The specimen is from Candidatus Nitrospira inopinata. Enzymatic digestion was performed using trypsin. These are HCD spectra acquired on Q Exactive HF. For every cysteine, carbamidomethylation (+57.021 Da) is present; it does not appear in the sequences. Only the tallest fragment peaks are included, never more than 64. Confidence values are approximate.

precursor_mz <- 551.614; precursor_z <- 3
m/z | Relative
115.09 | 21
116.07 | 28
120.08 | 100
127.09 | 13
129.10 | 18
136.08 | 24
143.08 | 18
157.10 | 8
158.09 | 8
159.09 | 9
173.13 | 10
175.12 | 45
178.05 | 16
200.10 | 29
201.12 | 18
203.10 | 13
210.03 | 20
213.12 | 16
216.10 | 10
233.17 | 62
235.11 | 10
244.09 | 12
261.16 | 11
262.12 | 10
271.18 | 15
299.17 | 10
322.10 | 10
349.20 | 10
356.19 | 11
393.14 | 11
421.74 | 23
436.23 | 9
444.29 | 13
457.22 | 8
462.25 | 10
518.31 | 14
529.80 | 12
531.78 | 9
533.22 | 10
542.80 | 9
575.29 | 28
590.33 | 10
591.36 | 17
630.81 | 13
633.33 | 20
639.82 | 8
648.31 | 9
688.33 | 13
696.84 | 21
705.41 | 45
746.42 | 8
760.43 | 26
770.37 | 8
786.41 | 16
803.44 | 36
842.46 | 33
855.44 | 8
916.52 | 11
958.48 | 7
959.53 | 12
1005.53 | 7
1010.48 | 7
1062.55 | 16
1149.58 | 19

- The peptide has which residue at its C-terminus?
  Residue: arginine (R).

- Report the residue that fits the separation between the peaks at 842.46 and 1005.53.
  A gap of 163.07 fits tyrosine (Y), residue mass 163.06.

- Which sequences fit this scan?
  LFNESGYHNFGLVR (prob. 0.99)

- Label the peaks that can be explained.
  Imm-F at 120.08, a2 at 233.17, y1 at 175.12, y6 at 705.41, y7 at 842.46, y10^2 at 575.29, Imm-Y at 136.08, y7^2 at 421.74, y12^2 at 696.84, y10 at 1149.58, y5 at 591.36, y9 at 1062.55, y12-NH3^2 at 688.33, y11-H2O^2 at 630.81, y4 at 444.29, internal NE at 244.09, b2 at 261.16, internal NE-CO at 216.10, internal FN at 262.12, y9^2 at 531.78, y11^2 at 639.82, y13^2 at 770.37, y1-NH3 at 158.09, y8 at 1005.53